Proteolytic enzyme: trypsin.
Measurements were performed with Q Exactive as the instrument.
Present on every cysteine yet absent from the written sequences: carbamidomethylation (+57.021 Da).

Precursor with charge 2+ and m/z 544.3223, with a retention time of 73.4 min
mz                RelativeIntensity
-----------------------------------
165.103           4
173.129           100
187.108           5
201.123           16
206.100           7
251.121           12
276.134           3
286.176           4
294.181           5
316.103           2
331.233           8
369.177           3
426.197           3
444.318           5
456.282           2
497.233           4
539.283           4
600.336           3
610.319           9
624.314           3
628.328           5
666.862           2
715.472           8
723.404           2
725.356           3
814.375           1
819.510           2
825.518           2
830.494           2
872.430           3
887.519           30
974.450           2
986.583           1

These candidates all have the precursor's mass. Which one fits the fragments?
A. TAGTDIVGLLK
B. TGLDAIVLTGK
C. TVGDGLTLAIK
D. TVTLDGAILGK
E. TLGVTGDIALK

C, sequence TVGDGLTLAIK.

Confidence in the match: 99%
Ion assignments:
* 331.233 = y(3)
* 444.318 = y(4)
* 715.472 = y(7)
* 830.494 = y(8)
* 887.519 = y(9)
* 986.583 = y(10)
* 201.123 = b(2)
* 173.129 = a(2)
* 286.176 = TLA internal